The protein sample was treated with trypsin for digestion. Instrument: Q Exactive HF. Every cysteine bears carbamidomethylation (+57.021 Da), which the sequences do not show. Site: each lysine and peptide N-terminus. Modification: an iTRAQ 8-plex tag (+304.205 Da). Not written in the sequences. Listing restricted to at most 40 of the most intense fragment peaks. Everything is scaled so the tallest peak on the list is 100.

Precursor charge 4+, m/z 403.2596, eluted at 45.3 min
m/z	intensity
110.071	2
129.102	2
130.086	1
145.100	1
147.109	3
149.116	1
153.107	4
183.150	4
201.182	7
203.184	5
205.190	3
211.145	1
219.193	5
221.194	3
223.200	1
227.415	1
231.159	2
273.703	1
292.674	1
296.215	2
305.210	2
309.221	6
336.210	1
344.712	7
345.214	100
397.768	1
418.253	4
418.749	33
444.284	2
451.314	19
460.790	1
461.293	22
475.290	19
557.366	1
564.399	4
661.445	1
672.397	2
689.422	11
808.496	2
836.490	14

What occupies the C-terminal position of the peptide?
Lysine, symbol K.

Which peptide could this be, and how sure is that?
* RLDFLPLK	0.99

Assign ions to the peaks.
451.31 = y1, 564.40 = y2, 661.45 = y3, 231.16 = b1²⁺, 689.42 = b3, 345.21 = b3²⁺, 836.49 = b4, 418.75 = b4²⁺, 475.29 = b5²⁺, 557.37 = b2-NH3, 672.40 = b3-NH3, 336.21 = b3-H2O²⁺, 808.50 = a4, 183.15 = internal-LP-CO, 211.15 = internal-LP, 305.21 = tag ion